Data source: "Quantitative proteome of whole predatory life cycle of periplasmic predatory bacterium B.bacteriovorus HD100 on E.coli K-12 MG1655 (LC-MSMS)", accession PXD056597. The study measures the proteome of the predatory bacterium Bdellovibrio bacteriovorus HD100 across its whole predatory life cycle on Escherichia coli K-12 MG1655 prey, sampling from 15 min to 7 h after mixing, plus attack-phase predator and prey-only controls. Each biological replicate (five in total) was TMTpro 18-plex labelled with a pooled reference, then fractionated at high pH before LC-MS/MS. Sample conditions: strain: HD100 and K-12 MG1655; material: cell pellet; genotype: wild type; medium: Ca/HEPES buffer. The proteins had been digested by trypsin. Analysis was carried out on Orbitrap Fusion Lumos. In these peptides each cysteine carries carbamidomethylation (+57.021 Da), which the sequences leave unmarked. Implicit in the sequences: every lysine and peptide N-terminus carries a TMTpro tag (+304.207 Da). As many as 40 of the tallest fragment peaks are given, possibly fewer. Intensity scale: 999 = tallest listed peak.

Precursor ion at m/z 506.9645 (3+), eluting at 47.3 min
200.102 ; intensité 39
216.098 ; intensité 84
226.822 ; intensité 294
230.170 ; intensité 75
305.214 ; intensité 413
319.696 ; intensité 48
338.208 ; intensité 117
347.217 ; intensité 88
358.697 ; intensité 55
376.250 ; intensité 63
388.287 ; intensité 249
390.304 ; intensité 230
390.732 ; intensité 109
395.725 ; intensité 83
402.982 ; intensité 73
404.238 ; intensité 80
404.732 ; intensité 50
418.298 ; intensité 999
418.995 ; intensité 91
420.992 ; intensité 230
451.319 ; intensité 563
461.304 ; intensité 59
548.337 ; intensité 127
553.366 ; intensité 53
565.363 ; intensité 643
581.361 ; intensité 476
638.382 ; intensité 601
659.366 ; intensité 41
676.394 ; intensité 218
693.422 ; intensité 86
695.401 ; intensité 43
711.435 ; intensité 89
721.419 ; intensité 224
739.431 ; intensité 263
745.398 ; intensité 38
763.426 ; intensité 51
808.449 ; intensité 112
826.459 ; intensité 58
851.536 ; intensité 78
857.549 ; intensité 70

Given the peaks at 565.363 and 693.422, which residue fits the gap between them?
A difference of 128.059 is observed; it matches glutamine (Q), residue mass 128.059.

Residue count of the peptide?
Residues: 8.

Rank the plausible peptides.
1. IYGTSQNK - high, 99%

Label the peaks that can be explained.
418.298: b1, 565.363: y2, 638.382: b3, 451.319: y1, 581.361: b2, 305.214: tag ion, 739.431: b4, 390.304: a1, 721.419: b4-H2O, 676.394: y3-NH3, 548.337: y2-NH3, 808.449: b5-H2O, 390.732: y4²⁺, 711.435: a4, 347.217: y3²⁺, 693.422: y3, 216.098: internal-SQ, 826.459: b5, 553.366: a2, 763.426: y4-NH3

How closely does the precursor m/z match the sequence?
The expected m/z is 506.9639, making the error +1.2 ppm.